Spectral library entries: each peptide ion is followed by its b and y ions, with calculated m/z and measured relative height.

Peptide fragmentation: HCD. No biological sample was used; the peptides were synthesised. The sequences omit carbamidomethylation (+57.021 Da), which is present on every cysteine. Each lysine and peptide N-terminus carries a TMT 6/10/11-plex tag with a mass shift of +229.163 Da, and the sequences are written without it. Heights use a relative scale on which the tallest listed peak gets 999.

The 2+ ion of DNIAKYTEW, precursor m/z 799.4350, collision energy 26
205.097; 20 (y1)
345.197; 190 (b1)
459.240; 90 (b2)
500.813; 160 (b5^2)
572.324; 140 (b3)
582.345; 200 (b6^2)
632.869; 300 (b7^2)
643.361; 100 (b4)
697.390; 999 (b8^2)
955.509; 90 (y5)
1000.619; 40 (b5)
1026.546; 150 (y6)
1139.630; 40 (y7)
1253.673; 130 (y8)
1264.730; 20 (b7)

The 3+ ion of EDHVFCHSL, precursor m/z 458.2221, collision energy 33
110.071; 999 (imm. H)
132.102; 110 (y1)
219.134; 130 (y2)
306.153; 470 (b3^2)
355.687; 180 (b4^2)
356.193; 190 (y3)
359.213; 70 (b1)
429.221; 60 (b5^2)
474.240; 789 (b2)
509.237; 80 (b6^2)
516.224; 70 (y4)
611.299; 609 (b3)
663.292; 80 (y5)
710.367; 100 (b4)
762.360; 20 (y6)
857.435; 90 (b5)
1017.466; 20 (b6)

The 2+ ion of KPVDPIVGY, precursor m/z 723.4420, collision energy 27
182.081; 20 (y1)
239.103; 30 (y2)
338.171; 40 (y3)
449.792; 999 (b4^2)
498.318; 90 (b5^2)
548.308; 140 (y5)
554.860; 589 (b6^2)
587.428; 100 (b1)
604.394; 909 (b7^2)
632.905; 300 (b8^2)
783.549; 30 (b3)
859.456; 50 (y8)
898.576; 260 (b4)
1108.713; 120 (b6)
1207.781; 20 (b7)

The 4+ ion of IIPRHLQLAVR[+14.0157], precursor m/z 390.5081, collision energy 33
180.124; 20 (y3^2)
189.135; 410 (y1)
236.666; 20 (y4^2)
282.855; 90 (b5^3)
288.203; 350 (y2)
320.550; 20 (b6^3)
343.254; 370 (b1)
355.250; 619 (b4^2)
359.240; 869 (y3)
363.236; 170 (b7^3)
423.779; 999 (b5^2)
456.338; 180 (b2)
472.324; 629 (y4)
480.321; 539 (b6^2)
503.817; 20 (y8^2)
544.351; 549 (b7^2)
552.343; 140 (y9^2)
600.383; 90 (y5)
600.893; 40 (b8^2)
608.885; 20 (y10^2)
709.492; 110 (b4)
713.467; 20 (y6)
846.551; 10 (b5)

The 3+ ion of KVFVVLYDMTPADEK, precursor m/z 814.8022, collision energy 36
294.218; 20 (b1^2)
343.752; 80 (b2^2)
376.276; 270 (y1)
394.721; 160 (y5^2)
417.286; 310 (b3^2)
445.245; 30 (y6^2)
466.820; 529 (b4^2)
505.318; 300 (y2)
516.354; 849 (b5^2)
572.897; 569 (b6^2)
587.428; 60 (b1)
620.345; 190 (y3)
654.428; 90 (b7^2)
686.497; 50 (b2)
691.382; 160 (y4)
711.942; 999 (b8^2)
777.462; 50 (b9^2)
788.435; 769 (y5)
827.986; 20 (b10^2)
833.565; 70 (b3)
889.483; 120 (y6)
932.633; 120 (b4)
1020.523; 60 (y7)
1031.702; 130 (b5)
1135.550; 50 (y8)
1298.614; 30 (y9)
1411.698; 10 (y10)
1422.876; 40 (b8)

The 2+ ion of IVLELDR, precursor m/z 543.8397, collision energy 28
175.119; 999 (y1)
343.254; 310 (b1)
403.230; 330 (y3)
442.323; 190 (b2)
532.273; 50 (y4)
555.407; 170 (b3)
645.357; 90 (y5)
684.449; 500 (b4)
744.425; 240 (y6)
797.533; 120 (b5)
912.560; 709 (b6)

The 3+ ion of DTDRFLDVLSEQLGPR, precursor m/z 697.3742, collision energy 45
175.119; 460 (y1)
272.172; 140 (y2)
329.193; 230 (y3)
345.197; 400 (b1)
359.190; 260 (b4^2)
432.724; 50 (b5^2)
442.277; 100 (y4)
446.245; 180 (b2)
489.266; 100 (b6^2)
546.780; 999 (b7^2)
557.299; 30 (y10^2)
561.272; 569 (b3)
570.336; 260 (y5)
596.314; 190 (b8^2)
652.856; 170 (b9^2)
687.375; 90 (y12^2)
696.372; 110 (b10^2)
699.378; 90 (y6)
760.893; 80 (b11^2)
765.425; 50 (y13^2)
786.410; 380 (y7)
864.441; 40 (b5)
873.463; 70 (y15^2)
899.495; 280 (y8)
998.563; 380 (y9)
1092.552; 130 (b7)
1113.590; 220 (y10)
1191.621; 40 (b8)
1226.674; 100 (y11)
1373.742; 60 (y12)

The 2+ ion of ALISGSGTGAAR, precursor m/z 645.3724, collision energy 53
175.119; 589 (y1)
246.156; 50 (y2)
301.207; 999 (b1)
317.193; 30 (y3)
374.215; 60 (y4)
414.291; 599 (b2)
475.262; 20 (y5)
527.375; 200 (b3)
532.284; 20 (y6)
614.407; 90 (b4)
671.429; 70 (b5)
676.337; 10 (y8)
758.461; 30 (b6)
763.369; 30 (y9)
815.482; 20 (b7)

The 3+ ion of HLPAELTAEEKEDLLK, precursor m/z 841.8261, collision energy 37
367.229; 989 (b1)
376.276; 999 (y1)
480.313; 789 (b2)
489.360; 160 (y2)
577.366; 50 (b3)
602.444; 230 (y3)
666.911; 90 (y7^2)
717.471; 100 (y4)
731.432; 70 (y8^2)
766.950; 60 (y9^2)
777.446; 460 (b5)
874.016; 100 (y11^2)
890.530; 40 (b6)
904.004; 50 (b12^2)
938.538; 80 (y12^2)
961.517; 160 (b13^2)
974.056; 80 (y13^2)
991.577; 50 (b7)
1018.059; 40 (b14^2)
1022.583; 929 (y14^2)
1079.125; 260 (y15^2)
1203.771; 50 (y6)
1332.814; 40 (y7)
1461.856; 50 (y8)
1532.894; 30 (y9)
1633.941; 30 (y10)

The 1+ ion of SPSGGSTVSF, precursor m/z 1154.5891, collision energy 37
166.086; 20 (y1)
253.118; 60 (y2)
317.202; 999 (b1)
414.255; 40 (b2)
501.287; 230 (b3)
558.308; 280 (b4)
615.330; 290 (b5)
702.362; 500 (b6)
803.410; 619 (b7)
838.394; 90 (y9)
902.478; 220 (b8)
989.510; 110 (b9)

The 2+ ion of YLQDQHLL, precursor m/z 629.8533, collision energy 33
132.102; 10 (y1)
245.186; 50 (y2)
382.245; 100 (y3)
393.234; 60 (b1)
506.318; 90 (b2)
507.764; 999 (b6^2)
510.303; 40 (y4)
564.306; 270 (b7^2)
634.376; 100 (b3)
749.403; 450 (b4)
866.473; 10 (y7)
877.462; 809 (b5)
1014.521; 70 (b6)